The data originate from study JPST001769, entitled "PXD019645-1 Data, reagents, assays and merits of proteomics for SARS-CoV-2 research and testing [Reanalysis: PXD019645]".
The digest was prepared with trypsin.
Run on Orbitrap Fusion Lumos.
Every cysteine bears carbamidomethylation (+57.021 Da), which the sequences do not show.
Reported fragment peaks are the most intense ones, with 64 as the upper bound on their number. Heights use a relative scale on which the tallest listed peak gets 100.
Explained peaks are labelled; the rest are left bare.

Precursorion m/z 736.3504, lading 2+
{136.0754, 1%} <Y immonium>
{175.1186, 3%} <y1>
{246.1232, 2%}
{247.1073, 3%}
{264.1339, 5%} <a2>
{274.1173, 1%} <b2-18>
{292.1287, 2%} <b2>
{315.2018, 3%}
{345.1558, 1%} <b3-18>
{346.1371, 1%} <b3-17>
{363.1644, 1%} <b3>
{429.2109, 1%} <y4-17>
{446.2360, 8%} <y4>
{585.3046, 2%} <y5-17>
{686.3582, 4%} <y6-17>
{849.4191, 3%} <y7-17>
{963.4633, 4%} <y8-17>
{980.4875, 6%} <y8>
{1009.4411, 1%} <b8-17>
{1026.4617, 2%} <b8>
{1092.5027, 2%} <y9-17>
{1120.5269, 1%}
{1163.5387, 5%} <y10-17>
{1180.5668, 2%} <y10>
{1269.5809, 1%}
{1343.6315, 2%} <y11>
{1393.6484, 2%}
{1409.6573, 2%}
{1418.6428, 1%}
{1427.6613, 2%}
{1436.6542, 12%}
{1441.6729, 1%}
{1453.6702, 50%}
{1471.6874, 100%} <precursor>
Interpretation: QYAENYTRPSSR (0.99)
Precursor mass error: +0.7 ppm; Cleavages seen: 6 of 11; Order not fixed by the main ion series: N5-R8, P9-S11